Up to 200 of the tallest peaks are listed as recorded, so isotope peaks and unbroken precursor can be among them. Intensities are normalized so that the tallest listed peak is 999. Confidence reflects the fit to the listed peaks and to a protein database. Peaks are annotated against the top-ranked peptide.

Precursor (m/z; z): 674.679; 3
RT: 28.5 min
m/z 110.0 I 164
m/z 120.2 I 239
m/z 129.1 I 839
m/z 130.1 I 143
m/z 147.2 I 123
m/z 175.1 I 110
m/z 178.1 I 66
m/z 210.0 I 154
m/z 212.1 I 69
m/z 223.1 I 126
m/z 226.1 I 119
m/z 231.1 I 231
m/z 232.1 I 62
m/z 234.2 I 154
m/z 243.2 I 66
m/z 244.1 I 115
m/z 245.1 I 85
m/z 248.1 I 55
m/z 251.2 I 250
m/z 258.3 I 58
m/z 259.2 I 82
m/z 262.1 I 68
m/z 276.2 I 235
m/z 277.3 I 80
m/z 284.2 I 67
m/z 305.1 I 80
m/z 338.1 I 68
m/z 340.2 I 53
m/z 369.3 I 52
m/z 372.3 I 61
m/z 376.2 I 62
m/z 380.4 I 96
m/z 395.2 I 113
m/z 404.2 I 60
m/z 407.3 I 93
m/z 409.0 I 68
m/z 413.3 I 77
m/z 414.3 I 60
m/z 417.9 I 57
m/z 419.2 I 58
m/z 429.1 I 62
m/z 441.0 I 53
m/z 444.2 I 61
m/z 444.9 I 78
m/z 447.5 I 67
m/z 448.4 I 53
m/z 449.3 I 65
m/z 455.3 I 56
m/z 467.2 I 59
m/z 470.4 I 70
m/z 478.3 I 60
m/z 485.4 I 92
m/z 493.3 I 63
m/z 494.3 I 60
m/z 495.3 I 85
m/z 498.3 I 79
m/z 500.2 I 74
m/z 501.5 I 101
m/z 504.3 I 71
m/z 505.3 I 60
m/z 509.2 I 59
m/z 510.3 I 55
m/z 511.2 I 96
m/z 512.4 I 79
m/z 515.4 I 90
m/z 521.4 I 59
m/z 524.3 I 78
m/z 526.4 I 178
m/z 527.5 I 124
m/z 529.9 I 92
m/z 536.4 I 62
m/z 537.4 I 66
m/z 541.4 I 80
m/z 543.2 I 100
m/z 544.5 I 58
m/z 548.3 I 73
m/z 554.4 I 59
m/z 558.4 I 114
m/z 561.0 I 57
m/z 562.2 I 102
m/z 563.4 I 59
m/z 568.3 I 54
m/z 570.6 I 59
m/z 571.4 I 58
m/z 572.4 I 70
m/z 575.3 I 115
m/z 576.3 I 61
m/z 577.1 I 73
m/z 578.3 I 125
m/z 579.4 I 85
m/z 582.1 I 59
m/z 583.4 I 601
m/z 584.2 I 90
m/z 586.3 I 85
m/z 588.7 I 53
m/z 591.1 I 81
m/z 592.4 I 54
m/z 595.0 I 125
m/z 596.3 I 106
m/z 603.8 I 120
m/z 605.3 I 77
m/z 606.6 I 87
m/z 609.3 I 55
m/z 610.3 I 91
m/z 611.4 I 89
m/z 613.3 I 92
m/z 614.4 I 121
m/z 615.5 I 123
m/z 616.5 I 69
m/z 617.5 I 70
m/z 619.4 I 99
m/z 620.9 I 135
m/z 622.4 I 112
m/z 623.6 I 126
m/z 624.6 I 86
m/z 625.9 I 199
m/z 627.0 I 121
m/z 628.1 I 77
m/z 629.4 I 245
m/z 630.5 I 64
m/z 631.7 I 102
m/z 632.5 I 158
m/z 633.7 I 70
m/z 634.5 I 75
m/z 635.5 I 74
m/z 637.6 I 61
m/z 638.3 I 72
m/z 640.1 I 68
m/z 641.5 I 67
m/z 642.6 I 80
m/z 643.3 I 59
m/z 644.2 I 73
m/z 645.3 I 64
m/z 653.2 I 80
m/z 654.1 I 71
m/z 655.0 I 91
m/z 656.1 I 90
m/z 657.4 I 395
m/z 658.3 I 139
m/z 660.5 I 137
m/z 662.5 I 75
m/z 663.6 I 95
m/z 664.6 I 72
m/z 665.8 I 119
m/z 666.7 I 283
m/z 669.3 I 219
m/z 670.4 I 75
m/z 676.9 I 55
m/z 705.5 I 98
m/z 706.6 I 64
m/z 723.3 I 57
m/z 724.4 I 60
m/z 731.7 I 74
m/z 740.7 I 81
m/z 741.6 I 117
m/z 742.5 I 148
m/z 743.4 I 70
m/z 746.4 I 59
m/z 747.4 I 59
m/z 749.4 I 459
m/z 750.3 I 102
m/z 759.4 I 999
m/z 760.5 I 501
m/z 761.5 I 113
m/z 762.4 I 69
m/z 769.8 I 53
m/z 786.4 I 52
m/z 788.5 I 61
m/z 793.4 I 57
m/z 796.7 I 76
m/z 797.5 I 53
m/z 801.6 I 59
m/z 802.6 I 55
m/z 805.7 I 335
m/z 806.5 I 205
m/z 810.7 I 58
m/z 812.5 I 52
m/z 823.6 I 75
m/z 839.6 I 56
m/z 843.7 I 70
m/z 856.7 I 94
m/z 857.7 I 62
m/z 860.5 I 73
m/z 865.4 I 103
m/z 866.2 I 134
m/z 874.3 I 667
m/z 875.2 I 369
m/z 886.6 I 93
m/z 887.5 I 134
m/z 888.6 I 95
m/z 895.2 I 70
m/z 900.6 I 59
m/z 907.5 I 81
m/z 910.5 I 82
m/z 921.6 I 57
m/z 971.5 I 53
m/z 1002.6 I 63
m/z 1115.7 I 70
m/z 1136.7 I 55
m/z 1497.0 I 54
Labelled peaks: 147.2 = y(1) +K, 234.2 = y(2) +S, 305.1 = y(3) +A, 419.2 = y(4) +N, 548.3 = y(5) +E, 759.4 = y(7) +PN, 380.4 = y(7)^2+, 887.5 = y(8) +K, 501.5 = y(9)^2+ +N, 1115.7 = y(10) +N, 558.4 = y(10)^2+, 705.5 = y(12)^2+ +FF, 749.4 = y(13)^2+ +S, 805.7 = y(14)^2+ +L, 874.3 = y(15)^2+ +H, 583.4 = y(15)^3+, 276.2 = b(2) +FK, 413.3 = b(3) +H, 526.4 = b(4) +L, 613.3 = b(5) +S, 907.5 = b(7) +FF, 511.2 = b(8)^2+ +N, 632.5 = b(10)^2+ +NK, 129.1 = y(1)-H2O, 258.3 = b(2)-H2O, 259.2 = b(2)-NH3, 395.2 = b(3)-H2O, 742.5 = b(6)-H2O or y(7)-NH3, 110.0 = immonium H, 120.2 = immonium F, 888.6 = y(8) isotope
ID: FKHLSFFNNKPNENASK (firm)
Mods: none
Elemental formula: C92H136N26O26
Monoisotopic mass: 2021.0119 Da
Explained intensity: 31%
From protein: Transmembrane protein (TGME49_225555, A0A125YN67)
Order taken from the database: F1-K2, P11-N12

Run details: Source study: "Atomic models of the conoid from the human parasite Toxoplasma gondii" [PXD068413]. The analysed material came from Toxoplasma gondii. Digestion of the proteins employed trypsin. These spectra were measured on Orbitrap Eclipse. The fragment scans are low resolution (about ±0.5 m/z).